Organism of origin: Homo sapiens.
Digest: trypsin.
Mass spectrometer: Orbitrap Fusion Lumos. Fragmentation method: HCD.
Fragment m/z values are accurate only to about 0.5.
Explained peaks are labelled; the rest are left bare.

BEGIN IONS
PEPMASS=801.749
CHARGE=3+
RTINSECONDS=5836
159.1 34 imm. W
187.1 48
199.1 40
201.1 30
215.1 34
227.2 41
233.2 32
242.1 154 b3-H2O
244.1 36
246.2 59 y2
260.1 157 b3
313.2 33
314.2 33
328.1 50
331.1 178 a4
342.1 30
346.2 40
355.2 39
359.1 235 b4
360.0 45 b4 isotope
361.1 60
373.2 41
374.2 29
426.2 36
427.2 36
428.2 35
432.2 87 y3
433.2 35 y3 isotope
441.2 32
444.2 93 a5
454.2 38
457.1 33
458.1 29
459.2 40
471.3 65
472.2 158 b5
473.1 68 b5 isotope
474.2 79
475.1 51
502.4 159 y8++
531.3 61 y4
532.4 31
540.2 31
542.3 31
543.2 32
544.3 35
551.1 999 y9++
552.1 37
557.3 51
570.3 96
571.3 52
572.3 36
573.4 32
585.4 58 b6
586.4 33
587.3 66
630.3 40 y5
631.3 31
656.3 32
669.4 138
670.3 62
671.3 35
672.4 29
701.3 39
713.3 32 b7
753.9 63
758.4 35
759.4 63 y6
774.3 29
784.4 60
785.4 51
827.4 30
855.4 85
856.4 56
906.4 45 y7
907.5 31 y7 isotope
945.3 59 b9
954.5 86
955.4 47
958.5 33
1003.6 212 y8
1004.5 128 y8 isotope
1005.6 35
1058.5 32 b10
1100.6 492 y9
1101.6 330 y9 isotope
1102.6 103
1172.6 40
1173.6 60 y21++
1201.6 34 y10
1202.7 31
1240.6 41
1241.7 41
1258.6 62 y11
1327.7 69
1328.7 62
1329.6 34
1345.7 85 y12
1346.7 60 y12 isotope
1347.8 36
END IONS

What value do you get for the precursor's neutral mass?
Applying (m/z − 1.00728) × 3 yields 2402.225 Da.

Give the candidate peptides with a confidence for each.
#1 GSDVILQCEISGTPPFEVVWVK 99%

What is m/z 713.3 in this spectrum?
The annotation at m/z 713.3 is b7, which stands for the first 7 residues (GSDVILQ), charge 1+.